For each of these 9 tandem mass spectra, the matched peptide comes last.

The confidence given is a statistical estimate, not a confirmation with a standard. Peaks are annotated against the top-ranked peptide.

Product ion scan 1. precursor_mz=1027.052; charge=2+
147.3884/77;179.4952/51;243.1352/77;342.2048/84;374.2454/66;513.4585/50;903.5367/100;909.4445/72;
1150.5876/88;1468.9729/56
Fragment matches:
374.2454 → y3 +NLK
903.5367 → y8
243.1352 → b2 +EL
342.2048 → b3 +V
909.4445 → b8
1150.5876 → b11 +AVA
Potential peptides:
* ELVIHSDDAVAPVGYLNLK, probability 90%

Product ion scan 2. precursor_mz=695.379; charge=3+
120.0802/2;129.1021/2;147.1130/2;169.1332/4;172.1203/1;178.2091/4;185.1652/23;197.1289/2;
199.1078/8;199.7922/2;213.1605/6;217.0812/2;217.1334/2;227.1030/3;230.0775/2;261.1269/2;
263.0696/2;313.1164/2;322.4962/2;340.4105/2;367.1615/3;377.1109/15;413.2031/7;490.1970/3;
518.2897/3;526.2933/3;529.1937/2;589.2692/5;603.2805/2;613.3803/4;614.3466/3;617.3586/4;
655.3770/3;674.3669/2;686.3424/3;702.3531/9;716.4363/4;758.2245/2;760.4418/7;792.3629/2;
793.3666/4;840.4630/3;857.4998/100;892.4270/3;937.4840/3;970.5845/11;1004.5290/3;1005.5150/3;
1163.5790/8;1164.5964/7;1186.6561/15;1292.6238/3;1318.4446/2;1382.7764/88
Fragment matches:
147.1130 → y1 +K
613.3803 → y5
760.4418 → y6 +F
857.4998 → y7 +P
970.5845 → y8 +L
1186.6561 → y10 +SE
1382.7764 → y12 +PV
213.1605 → b2 +VI
589.2692 → b5 +NDM(ox)
702.3531 → b6 +I
129.1021 → y1-H2O
840.4630 → y7-NH3
185.1652 → a2
169.1332 → int. PV-CO
197.1289 → int. PV
217.0812 → int. SE
230.0775 → int. ND
261.1269 → int. M(ox)I
263.0696 → int. DM(ox)
377.1109 → int. NDM(ox)
413.2031 → int. PVSE
490.1970 → int. INDM(ox)
120.0802 → F immonium
Potential peptides:
* VINDM(ox)IPVSELPFNVRPK, probability 99%

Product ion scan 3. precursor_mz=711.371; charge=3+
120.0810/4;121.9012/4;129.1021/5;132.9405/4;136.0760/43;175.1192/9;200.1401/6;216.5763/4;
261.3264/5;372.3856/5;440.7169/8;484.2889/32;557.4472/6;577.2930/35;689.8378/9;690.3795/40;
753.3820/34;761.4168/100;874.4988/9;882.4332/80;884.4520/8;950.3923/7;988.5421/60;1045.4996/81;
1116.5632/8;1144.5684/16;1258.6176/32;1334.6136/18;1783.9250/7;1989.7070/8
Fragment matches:
175.1192 → y1 +R
577.2930 → y5
690.3795 → y6 +L
761.4168 → y7 +A
874.4988 → y8 +I
988.5421 → y9 +N
484.2889 → b4
753.3820 → b7 +PGD
882.4332 → b8 +E
1045.4996 → b9 +Y
1144.5684 → b10 +V
1258.6176 → b11 +N
884.4520 → b16-H2O++
1116.5632 → a10
136.0760 → Y immonium
Potential peptides:
* DRVIPGDEYVNIALTEATR, probability 99%

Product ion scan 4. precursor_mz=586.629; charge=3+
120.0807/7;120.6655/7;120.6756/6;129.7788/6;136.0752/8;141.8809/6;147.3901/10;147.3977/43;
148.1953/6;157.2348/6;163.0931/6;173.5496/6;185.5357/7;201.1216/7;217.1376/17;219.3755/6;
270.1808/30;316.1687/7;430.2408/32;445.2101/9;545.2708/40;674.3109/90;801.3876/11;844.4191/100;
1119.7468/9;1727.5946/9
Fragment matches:
430.2408 → y4
545.2708 → y5 +D
674.3109 → y6 +E
844.4191 → y8 +GI
316.1687 → b3 +MLA
445.2101 → b4 +E
801.3876 → b7 +LNE
217.1376 → a2
Potential peptides:
* MLAELNELGIEDASPR, probability 90%

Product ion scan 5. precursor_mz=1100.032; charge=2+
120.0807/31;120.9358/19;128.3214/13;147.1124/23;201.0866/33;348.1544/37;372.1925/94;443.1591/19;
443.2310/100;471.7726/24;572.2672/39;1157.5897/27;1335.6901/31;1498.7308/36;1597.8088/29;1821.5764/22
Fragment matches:
147.1124 → y1 +K
1335.6901 → y12
372.1925 → b3 +(pyro)-QIF
443.2310 → b4 +A
572.2672 → b5 +E
201.0866 → int. AE
348.1544 → int. FAE
120.0807 → F immonium
Potential peptides:
* (pyro)-QIFAEYEAMTGKDIEETIK, probability 90%

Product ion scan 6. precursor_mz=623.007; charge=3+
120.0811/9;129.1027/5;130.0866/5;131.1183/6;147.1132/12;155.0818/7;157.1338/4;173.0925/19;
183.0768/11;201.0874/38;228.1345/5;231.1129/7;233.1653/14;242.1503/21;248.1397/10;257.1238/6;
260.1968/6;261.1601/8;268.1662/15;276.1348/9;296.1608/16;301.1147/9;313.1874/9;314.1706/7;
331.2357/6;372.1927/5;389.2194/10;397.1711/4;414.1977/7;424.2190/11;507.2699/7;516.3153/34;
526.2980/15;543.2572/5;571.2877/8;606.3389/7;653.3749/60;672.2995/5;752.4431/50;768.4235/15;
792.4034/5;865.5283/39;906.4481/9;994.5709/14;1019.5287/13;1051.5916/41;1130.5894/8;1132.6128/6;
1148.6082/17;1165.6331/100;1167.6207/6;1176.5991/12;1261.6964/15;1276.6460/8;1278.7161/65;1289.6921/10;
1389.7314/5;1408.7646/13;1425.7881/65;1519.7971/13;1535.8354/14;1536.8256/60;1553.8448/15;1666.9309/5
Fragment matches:
147.1132 → y1 +K
260.1968 → y2 +I
331.2357 → y3 +A
516.3153 → y5 +GQ
653.3749 → y6 +H
752.4431 → y7 +V
865.5283 → y8 +I
994.5709 → y9 +E
1051.5916 → y10 +G
526.2980 → y10++
1165.6331 → y11 +N
1278.7161 → y12 +L
1425.7881 → y13 +F
1553.8448 → y14 +Q
1666.9309 → y15 +I
201.0874 → b2 +EA
314.1706 → b3 +I
129.1027 → y1-H2O
130.0866 → y1-NH3
1148.6082 → y11-NH3
1261.6964 → y12-NH3
1408.7646 → y13-NH3
1535.8354 → y14-H2O
1536.8256 → y14-NH3
768.4235 → y14-H2O++
183.0768 → b2-H2O
296.1608 → b3-H2O
424.2190 → b4-H2O
571.2877 → b5-H2O
173.0925 → a2
228.1345 → int. LN
233.1653 → int. FL-CO
242.1503 → int. IQ
248.1397 → int. QF-CO
257.1238 → int. GQA
261.1601 → int. FL
276.1348 → int. QF
301.1147 → int. NGE
313.1874 → int. AIQ
389.2194 → int. IQF
414.1977 → int. LNGE
120.0811 → F immonium
Potential peptides:
* EAIQFLNGEIVHGQAIK, probability 99%

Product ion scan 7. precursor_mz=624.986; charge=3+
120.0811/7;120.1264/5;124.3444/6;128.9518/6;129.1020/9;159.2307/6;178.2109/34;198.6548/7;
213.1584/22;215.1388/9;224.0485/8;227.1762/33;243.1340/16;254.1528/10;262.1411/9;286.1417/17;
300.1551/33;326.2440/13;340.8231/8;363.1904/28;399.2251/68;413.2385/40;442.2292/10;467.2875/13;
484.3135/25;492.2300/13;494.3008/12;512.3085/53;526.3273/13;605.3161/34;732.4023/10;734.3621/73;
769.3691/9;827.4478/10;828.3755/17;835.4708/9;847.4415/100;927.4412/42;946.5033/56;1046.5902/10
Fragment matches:
262.1411 → y2 +DK
363.1904 → y3 +T
492.2300 → y4 +E
605.3161 → y5 +I
734.3621 → y6 +E
847.4415 → y7 +L
946.5033 → y8 +V
442.2292 → b5
828.3755 → b9
927.4412 → b10 +V
129.1020 → a2
213.1584 → int. VL
215.1388 → int. LE-CO
243.1340 → int. LE
286.1417 → int. DAV
Potential peptides:
* VGDAVAADEVVLEIETDK, probability 99%

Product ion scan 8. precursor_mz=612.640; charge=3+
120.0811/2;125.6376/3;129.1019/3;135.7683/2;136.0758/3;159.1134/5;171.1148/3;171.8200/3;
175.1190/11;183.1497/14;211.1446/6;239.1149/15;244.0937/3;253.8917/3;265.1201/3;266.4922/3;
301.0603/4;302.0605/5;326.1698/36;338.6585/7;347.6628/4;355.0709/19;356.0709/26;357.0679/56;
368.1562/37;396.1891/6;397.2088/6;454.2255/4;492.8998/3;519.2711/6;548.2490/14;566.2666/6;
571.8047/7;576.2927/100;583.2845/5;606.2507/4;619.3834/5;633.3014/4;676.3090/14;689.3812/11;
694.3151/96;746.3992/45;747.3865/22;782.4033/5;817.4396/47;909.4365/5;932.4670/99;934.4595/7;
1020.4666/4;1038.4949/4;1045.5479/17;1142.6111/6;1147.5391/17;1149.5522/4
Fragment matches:
175.1190 → y1 +R
519.2711 → y4 +MNV
576.2927 → y5 +G
689.3812 → y6 +L
746.3992 → y7 +G
817.4396 → y8 +A
932.4670 → y9 +D
1045.5479 → y10 +L
1142.6111 → y11 +P
571.8047 → y11++
239.1149 → b2 +TH
368.1562 → b3 +E
566.2666 → b5 +PT
694.3151 → b6 +Q
347.6628 → b6++
396.1891 → b7++ +P
1147.5391 → b11
548.2490 → b5-H2O
676.3090 → b6-H2O
338.6585 → b6-H2O++
171.1148 → int. GL
183.1497 → int. PL-CO
211.1446 → int. PL
244.0937 → int. DAG
326.1698 → int. PLD
397.2088 → int. PLDA
Potential peptides:
* THEPTQPLDAGLGMNVR, probability 99%

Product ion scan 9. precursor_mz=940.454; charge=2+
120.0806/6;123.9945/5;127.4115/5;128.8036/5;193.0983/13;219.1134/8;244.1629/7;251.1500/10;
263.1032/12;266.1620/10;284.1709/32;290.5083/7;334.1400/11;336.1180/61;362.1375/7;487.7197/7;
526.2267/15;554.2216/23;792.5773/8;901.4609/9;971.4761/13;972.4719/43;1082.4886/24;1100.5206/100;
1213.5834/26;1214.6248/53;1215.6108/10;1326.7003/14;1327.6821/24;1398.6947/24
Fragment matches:
284.1709 → y2 +HK
971.4761 → y8
1100.5206 → y9 +E
1213.5834 → y10 +L
1326.7003 → y11 +L
336.1180 → b3 +GYD
554.2216 → b5 +FA
266.1620 → y2-H2O
1082.4886 → y9-H2O
193.0983 → a2
526.2267 → a5
219.1134 → int. FA
251.1500 → int. IH
263.1032 → int. DF
334.1400 → int. DFA
120.0806 → F immonium
Potential peptides:
* GYDFALLEAC(cam)QSQIHK, probability 90%

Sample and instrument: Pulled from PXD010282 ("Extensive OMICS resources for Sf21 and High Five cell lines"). The study's record names Spodoptera frugiperda and Trichoplusia ni. Peptides were generated by digestion with trypsin. These are deconvoluted peaks, so an ion of higher charge, the precursor included, can appear at its 1+ m/z.